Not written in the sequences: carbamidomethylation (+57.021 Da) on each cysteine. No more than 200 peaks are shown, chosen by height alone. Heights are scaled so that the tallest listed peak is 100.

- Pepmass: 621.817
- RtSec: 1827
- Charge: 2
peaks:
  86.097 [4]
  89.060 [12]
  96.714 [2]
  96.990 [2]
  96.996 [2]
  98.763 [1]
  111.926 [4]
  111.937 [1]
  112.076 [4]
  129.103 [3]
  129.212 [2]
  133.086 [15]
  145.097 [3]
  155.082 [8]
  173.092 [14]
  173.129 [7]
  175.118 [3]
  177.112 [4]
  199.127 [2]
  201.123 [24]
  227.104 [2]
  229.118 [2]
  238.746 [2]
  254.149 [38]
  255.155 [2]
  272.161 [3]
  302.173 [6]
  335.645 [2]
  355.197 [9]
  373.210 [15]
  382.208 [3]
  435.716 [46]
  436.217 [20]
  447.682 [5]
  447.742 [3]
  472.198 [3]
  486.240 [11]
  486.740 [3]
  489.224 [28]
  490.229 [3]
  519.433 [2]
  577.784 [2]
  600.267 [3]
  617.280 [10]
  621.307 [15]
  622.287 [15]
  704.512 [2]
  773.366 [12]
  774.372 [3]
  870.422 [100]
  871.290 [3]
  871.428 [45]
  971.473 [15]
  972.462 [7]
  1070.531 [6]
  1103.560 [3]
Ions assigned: 175.118 is y1; 489.224 is y4; 617.280 is y5; 773.366 is y7; 870.422 is y8; 435.716 is y8 2+; 971.473 is y9; 486.240 is y9 2+; 1070.531 is y10; 173.092 is b2; 272.161 is b3; 373.210 is b4; 472.198 is y4-NH3; 577.784 is y11-NH3 2+; 155.082 is b2-H2O; 254.149 is b3-H2O; 355.197 is b4-H2O; 145.097 is a2; 173.129 is internal TV-CO; 201.123 is internal TV; 302.173 is internal TVT; 382.208 is internal PGVQ; 255.155 is b3-H2O isotope; 436.217 is y8 2+ isotope; 486.740 is y9 2+ isotope; 490.229 is y4 isotope; 774.372 is y7 isotope; 871.428 is y8 isotope
Call: ATVTPGVQPGCR (very strong, 99%)
Modifications: only the fixed ones; Theoretical neutral mass: 1241.6187 Da; Bonds covered: 7 of 11; Organism: Mus musculus; Precursor neutral mass: 1241.619 Da; Residues the ladder does not order: A1-T2, G6-V7, P9-C11

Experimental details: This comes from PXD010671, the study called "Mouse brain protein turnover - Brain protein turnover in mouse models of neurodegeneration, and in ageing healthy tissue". The origin of the sample is Mus musculus. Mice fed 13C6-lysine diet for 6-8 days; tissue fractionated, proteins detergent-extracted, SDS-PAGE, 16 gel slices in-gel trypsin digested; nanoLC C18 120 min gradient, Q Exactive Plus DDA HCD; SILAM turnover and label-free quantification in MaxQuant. Recorded for this sample: medium: heavy lysine (13C6-lysine) diet. Proteolysis was carried out with trypsin. Precursor fragmentation: HCD.